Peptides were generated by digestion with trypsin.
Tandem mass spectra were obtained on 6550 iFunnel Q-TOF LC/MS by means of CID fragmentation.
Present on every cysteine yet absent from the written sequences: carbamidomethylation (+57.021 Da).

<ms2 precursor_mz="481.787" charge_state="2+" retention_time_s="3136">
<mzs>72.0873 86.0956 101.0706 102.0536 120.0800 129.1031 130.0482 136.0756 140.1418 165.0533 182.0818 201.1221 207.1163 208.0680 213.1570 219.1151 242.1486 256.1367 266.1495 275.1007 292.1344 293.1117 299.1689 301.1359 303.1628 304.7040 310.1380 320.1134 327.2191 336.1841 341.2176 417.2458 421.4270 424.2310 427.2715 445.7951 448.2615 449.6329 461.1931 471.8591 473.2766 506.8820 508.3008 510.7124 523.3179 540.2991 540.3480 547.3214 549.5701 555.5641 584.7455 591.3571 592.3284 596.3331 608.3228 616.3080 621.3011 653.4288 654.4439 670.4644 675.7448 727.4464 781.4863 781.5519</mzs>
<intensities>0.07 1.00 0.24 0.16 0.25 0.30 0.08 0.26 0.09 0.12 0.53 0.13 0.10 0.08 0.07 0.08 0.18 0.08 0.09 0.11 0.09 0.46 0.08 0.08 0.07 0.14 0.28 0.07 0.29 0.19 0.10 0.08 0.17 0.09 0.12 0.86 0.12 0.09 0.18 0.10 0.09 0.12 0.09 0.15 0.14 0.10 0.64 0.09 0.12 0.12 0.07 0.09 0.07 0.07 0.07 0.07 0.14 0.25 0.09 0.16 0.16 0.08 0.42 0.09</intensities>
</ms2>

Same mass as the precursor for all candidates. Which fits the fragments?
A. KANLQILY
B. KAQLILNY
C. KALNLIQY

Candidate C. Ion matches (b and y): 3 for A, 2 for B and 7 for C.

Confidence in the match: 95%
Interpreted peaks:
immonium L/I 86.0956
immonium Q 101.0706
immonium Y 136.0756
y1 182.0818
int IQ 242.1486
y2-NH3 293.1117
int ALN 299.1689
y2 310.1380
b6²⁺ 327.2191
int LNL 341.2176
b4 427.2715
precursor-NH3²⁺ 473.2766
b5-NH3 523.3179
b5 540.3480
b6 653.4288
b7 781.4863